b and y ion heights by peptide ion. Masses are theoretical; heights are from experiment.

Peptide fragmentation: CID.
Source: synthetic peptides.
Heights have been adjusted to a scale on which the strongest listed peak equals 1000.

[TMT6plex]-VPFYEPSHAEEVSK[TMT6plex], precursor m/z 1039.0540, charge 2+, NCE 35
[329.239,150] <b1>
[376.276,50] <y1>
[463.308,100] <y2>
[514.782,20] <y7(2+)>
[558.298,30] <y8(2+)>
[562.376,60] <y3>
[573.360,40] <b3>
[606.825,60] <y9(2+)>
[691.419,50] <y4>
[736.423,70] <b4>
[752.878,40] <y11(2+)>
[758.370,30] <b11(2+)>
[820.461,120] <y5>
[826.412,30] <y12(2+)>
[851.420,40] <b13(2+)>
[865.466,420] <b5>
[874.938,1000] <y13(2+)>
[891.498,90] <y6>
[962.518,60] <b6>
[1028.557,50] <y7>
[1049.551,20] <b7>
[1115.589,30] <y8>
[1186.609,20] <b8>
[1212.642,560] <y9>
[1257.646,30] <b9>
[1341.685,60] <y10>
[1386.689,60] <b10>
[1504.748,40] <y11>
[1515.732,40] <b11>
[1614.800,50] <b12>
[1651.817,30] <y12>
[1701.832,10] <b13>
[1748.869,430] <y13>

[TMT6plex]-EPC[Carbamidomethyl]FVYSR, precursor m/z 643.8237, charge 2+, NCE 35
[359.213,400] <b1>
[425.214,20] <y3>
[464.721,20] <y7(2+)>
[524.283,30] <y4>
[616.296,60] <b3>
[671.351,40] <y5>
[763.365,180] <b4>
[831.382,30] <y6>
[862.433,290] <b5>
[928.435,1000] <y7>
[1025.496,130] <b6>
[1112.528,80] <b7>

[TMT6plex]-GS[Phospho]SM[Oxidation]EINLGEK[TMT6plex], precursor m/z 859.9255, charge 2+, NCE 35
[287.192,120] <b1>
[376.276,830] <y1>
[451.779,10] <y6(2+)>
[454.190,290] <b2>
[505.318,180] <y2>
[516.300,20] <y7(2+)>
[541.222,70] <b3>
[562.340,470] <y3>
[633.334,30] <y9(2+)>
[675.424,340] <y4>
[688.257,240] <b4>
[716.833,150] <y10(2+)>
[789.467,1000] <y5>
[817.300,540] <b5>
[902.551,520] <y6>
[930.384,320] <b6>
[1031.593,340] <y7>
[1044.427,180] <b7>
[1157.511,170] <b8>
[1178.629,70] <y8>
[1214.533,30] <b9>
[1265.661,520] <y9>
[1343.575,240] <b10>
[1432.659,30] <y10>

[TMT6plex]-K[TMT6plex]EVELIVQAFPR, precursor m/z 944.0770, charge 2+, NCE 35
[272.172,30] <y2>
[359.206,30] <y6(2+)>
[419.240,70] <y3>
[490.277,90] <y4>
[585.879,290] <b6(2+)>
[586.345,190] <y10(2+)>
[587.428,410] <b1>
[618.336,160] <y5>
[635.413,370] <b7(2+)>
[699.442,960] <b8(2+)>
[716.471,500] <b2>
[717.404,390] <y6>
[734.961,1000] <b9(2+)>
[808.495,230] <b10(2+)>
[815.539,260] <b3>
[830.488,190] <y7>
[857.021,160] <b11(2+)>
[1057.666,280] <b5>
[1072.615,220] <y9>
[1170.750,340] <b6>
[1171.683,560] <y10>
[1269.818,290] <b7>
[1300.726,470] <y11>
[1397.877,180] <b8>
[1468.914,220] <b9>
[1615.982,240] <b10>
[1713.035,100] <b11>

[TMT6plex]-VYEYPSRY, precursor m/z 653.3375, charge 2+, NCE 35
[329.239,220] <b1>
[338.182,30] <y2>
[343.169,10] <y5(2+)>
[407.690,20] <y6(2+)>
[425.214,20] <y3>
[492.302,130] <b2>
[522.267,270] <y4>
[562.801,720] <b7(2+)>
[621.345,1000] <b3>
[685.330,770] <y5>
[784.408,630] <b4>
[814.373,120] <y6>
[968.493,100] <b6>
[977.436,430] <y7>

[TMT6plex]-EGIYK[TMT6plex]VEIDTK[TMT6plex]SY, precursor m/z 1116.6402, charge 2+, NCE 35
[359.213,30] <b1>
[416.234,50] <b2>
[529.318,110] <b3>
[592.324,50] <y8(2+)>
[626.371,90] <y3>
[639.379,40] <b7(2+)>
[692.382,110] <b4>
[695.921,20] <b8(2+)>
[727.419,990] <y4>
[753.434,190] <b9(2+)>
[770.953,40] <y9(2+)>
[803.958,20] <b10(2+)>
[842.446,170] <y5>
[852.485,110] <y10(2+)>
[909.027,30] <y11(2+)>
[937.537,490] <y12(2+)>
[955.530,230] <y6>
[982.587,470] <b11(2+)>
[1026.103,240] <b12(2+)>
[1049.640,310] <b5>
[1084.572,240] <y7>
[1148.708,220] <b6>
[1183.641,200] <y8>
[1277.751,330] <b7>
[1390.835,160] <b8>
[1505.862,1000] <b9>
[1540.899,90] <y9>
[1606.909,50] <b10>
[1703.962,90] <y10>
[1874.068,60] <y12>

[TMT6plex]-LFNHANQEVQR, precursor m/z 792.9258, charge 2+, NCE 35
[303.178,70] <y2>
[330.177,10] <y5(2+)>
[343.254,580] <b1>
[402.246,410] <y3>
[406.734,90] <b5(2+)>
[463.756,110] <b6(2+)>
[490.323,690] <b2>
[491.247,200] <y8(2+)>
[527.785,210] <b7(2+)>
[531.289,160] <y4>
[548.268,40] <y9(2+)>
[592.307,690] <b8(2+)>
[604.366,730] <b3>
[621.802,120] <y10(2+)>
[641.841,320] <b9(2+)>
[659.347,180] <y5>
[705.870,510] <b10(2+)>
[741.424,710] <b4>
[773.390,590] <y6>
[812.462,380] <b5>
[844.427,880] <y7>
[926.505,230] <b6>
[981.486,880] <y8>
[1054.563,180] <b7>
[1095.529,810] <y9>
[1183.606,550] <b8>
[1242.597,1000] <y10>
[1282.674,210] <b9>
[1410.733,410] <b10>

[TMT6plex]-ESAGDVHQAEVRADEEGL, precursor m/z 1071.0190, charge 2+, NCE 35
[359.213,80] <b1>
[446.245,70] <b2>
[447.209,10] <y4>
[517.282,70] <b3>
[574.303,50] <b4>
[627.302,30] <b10(2+)>
[676.836,40] <b11(2+)>
[689.330,1000] <b5>
[754.886,140] <b12(2+)>
[788.399,170] <b6>
[789.374,150] <y7>
[790.405,80] <b13(2+)>
[812.882,20] <y15(2+)>
[847.918,590] <b14(2+)>
[848.400,760] <y16(2+)>
[888.442,330] <y8>
[891.916,50] <y17(2+)>
[912.440,270] <b15(2+)>
[925.458,160] <b7>
[976.961,480] <b16(2+)>
[1005.472,180] <b17(2+)>
[1017.485,290] <y9>
[1053.516,240] <b8>
[1088.522,150] <y10>
[1124.553,70] <b9>
[1216.580,90] <y11>
[1253.596,250] <b10>
[1352.664,60] <b11>
[1353.639,250] <y12>
[1452.708,730] <y13>
[1567.735,40] <y14>
[1624.756,90] <y15>
[1695.793,50] <y16>
[1782.825,100] <y17>

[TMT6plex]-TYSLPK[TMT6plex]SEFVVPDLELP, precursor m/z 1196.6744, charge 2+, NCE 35
[581.313,20] <b3>
[683.361,120] <y6>
[694.397,50] <b4>
[756.429,130] <b9(2+)>
[782.429,30] <y7>
[791.450,50] <b5>
[805.963,260] <b10(2+)>
[855.498,740] <b11(2+)>
[904.024,20] <b12(2+)>
[961.537,540] <b13(2+)>
[1018.079,210] <b14(2+)>
[1031.569,10] <y16(2+)>
[1082.601,630] <b15(2+)>
[1139.143,1000] <b16(2+)>
[1148.708,80] <b6>
[1157.609,10] <y10>
[1364.783,30] <b8>
[1610.919,60] <b10>
[1698.952,20] <y13>
[1709.988,240] <b11>

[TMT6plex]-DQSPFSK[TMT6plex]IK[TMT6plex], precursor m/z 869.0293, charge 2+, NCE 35
[345.197,280] <b1>
[376.276,270] <y1>
[467.328,40] <y4(2+)>
[473.256,230] <b2>
[489.360,140] <y2>
[540.863,20] <y5(2+)>
[560.288,340] <b3>
[589.389,330] <y6(2+)>
[624.853,230] <b7(2+)>
[632.905,180] <y7(2+)>
[657.341,20] <b4>
[681.395,170] <b8(2+)>
[696.934,1000] <y8(2+)>
[804.409,170] <b5>
[846.618,190] <y3>
[891.441,50] <b6>
[933.650,200] <y4>
[1080.718,70] <y5>
[1177.771,620] <y6>
[1248.699,140] <b7>
[1264.803,200] <y7>
[1361.783,200] <b8>
[1392.861,180] <y8>